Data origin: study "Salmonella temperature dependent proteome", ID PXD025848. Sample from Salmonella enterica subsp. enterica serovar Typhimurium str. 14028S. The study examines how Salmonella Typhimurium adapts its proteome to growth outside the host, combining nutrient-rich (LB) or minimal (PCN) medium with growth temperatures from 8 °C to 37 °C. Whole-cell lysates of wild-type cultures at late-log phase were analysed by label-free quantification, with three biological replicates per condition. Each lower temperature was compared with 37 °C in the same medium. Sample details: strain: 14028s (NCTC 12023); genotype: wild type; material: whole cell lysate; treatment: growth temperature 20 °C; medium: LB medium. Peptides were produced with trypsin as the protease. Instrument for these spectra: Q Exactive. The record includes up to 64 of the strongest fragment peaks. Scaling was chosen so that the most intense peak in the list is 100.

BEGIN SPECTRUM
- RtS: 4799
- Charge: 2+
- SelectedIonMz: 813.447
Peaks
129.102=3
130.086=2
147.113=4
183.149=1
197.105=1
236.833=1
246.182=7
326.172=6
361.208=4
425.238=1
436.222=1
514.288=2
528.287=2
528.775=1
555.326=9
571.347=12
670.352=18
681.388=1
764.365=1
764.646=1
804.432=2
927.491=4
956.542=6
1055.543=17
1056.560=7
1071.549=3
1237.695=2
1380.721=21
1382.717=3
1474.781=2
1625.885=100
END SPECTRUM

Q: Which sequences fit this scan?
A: GRILDN(deam)GTVQPLDVK (prob. 99%)

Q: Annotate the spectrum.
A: [(129.102, "y1-H2O"), (130.086, "y1-NH3"), (147.113, "y1"), (197.105, "b2-NH3"), (246.182, "y2"), (326.172, "int PLD"), (361.208, "y3"), (425.238, "int PLDV"), (528.287, "b10++"), (555.326, "b5"), (571.347, "y5"), (670.352, "b6"), (681.388, "y6-H2O"), (804.432, "p-H2O++"), (927.491, "b9"), (956.542, "y9"), (1055.543, "b10"), (1380.721, "b13"), (1625.885, "p")]

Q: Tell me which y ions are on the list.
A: y1, y2, y3, y5 and y9.